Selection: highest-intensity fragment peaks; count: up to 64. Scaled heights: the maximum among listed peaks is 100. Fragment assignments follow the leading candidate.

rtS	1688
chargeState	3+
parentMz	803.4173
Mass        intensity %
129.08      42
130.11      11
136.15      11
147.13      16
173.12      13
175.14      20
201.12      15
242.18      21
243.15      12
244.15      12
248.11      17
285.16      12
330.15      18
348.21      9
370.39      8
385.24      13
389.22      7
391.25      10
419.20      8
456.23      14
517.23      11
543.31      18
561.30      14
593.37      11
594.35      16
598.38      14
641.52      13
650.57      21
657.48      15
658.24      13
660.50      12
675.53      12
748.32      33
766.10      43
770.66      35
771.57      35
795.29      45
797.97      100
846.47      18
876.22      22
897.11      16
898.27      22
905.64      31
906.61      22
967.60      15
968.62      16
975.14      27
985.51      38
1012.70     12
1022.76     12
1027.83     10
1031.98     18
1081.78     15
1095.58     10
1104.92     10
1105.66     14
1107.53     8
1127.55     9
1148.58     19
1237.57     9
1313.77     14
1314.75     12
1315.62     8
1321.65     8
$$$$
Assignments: {"147.13": "y1", "248.11": "y2", "385.24": "y3", "456.23": "y4", "593.37": "y5", "1127.55": "y9", "1313.77": "y11", "657.48": "y11^2", "905.64": "y15^2", "1104.92": "y18^2", "1148.58": "y19^2", "766.10": "y19^3", "201.12": "b2", "348.21": "b3", "598.38": "b5", "967.60": "b8", "1095.58": "b9", "641.52": "b11^2", "1012.70": "b17^2", "675.53": "b17^3", "129.08": "y1-H2O", "897.11": "y15-H2O^2", "330.15": "b3-H2O", "173.12": "a2", "136.15": "imm Y", "1314.75": "y11+i"}
Match: ISFLHQQLKGEYEELHAHTK
P(correct): 99%
Modified residues: none | Mass error: +0.7 ppm | Explained intensity: 36% | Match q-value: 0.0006 | Observed mass: 2407.230 Da | Order not shown by the fragments: L4-H5, Q6-L8, G10-E11, Y12-L15

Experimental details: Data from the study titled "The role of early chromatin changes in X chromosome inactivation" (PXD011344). This sample is of Mus musculus origin. Experimental condition: strain: TX1072 female embryonic stem cell line or derived clone; material: embryonic stem cell nuclear extract; extract: anti-FLAG immunoprecipitation, on-bead digest. enzyme=trypsin. How were the spectra acquired? On Orbitrap Fusion, using HCD. Low-resolution MS/MS; allow 0.5 m/z on fragment masses.